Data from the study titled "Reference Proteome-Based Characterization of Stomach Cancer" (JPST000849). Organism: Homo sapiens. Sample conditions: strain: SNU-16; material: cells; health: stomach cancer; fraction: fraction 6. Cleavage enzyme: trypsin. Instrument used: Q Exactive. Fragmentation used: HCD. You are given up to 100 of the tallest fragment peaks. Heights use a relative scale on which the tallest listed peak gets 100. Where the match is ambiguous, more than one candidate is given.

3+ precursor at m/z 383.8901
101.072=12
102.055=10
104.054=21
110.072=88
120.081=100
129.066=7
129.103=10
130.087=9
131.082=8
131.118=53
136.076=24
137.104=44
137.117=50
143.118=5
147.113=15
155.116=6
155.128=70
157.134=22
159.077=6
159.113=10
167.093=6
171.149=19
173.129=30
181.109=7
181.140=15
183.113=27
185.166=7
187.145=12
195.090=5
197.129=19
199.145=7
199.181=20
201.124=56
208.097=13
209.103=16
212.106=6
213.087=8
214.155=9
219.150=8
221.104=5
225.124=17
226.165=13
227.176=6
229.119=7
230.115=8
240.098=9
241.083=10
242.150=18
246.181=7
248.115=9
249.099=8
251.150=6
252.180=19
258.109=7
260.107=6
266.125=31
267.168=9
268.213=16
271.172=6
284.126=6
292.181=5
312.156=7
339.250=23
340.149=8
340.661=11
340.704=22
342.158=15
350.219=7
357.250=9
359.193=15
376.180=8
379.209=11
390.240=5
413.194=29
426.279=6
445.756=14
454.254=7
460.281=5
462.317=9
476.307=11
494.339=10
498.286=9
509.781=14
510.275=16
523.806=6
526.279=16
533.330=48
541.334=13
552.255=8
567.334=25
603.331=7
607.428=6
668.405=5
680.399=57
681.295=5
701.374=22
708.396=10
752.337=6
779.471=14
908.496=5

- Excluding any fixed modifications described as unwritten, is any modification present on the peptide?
  Yes. To be listed: a heavy SILAC label on K10.

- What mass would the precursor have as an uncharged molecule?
  1148.648 Da, which is the difference m/z − 1.00728 multiplied by 3.

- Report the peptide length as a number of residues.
  Its length is 10 residues.

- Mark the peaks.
  155.128 (y1 +K(+8)), 268.213 (y2 +I), 339.250 (y3 +A), 476.307 (y4 +H), 533.330 (y5 +G), 267.168 (y5++), 680.399 (y6 +F), 340.704 (y6++), 779.471 (y7 +V), 390.240 (y7++), 242.150 (b2 +LQ), 137.117 (y1-H2O), 445.756 (y8-H2O++), 509.781 (y9-H2O++), 510.275 (y9-NH3++), 225.124 (b2-NH3), 214.155 (a2), 266.125 (int(GHA)), 342.158 (int(FGH)), 379.209 (int(GHAI)), 413.194 (int(FGHA)), 101.072 (Imm-Q), 102.055 (Imm-E), 110.072 (Imm-H), 120.081 (Imm-F)

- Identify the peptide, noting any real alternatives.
  LQEVFGHAIK(+8)
Chance of being right: 99%

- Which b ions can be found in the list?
  b2.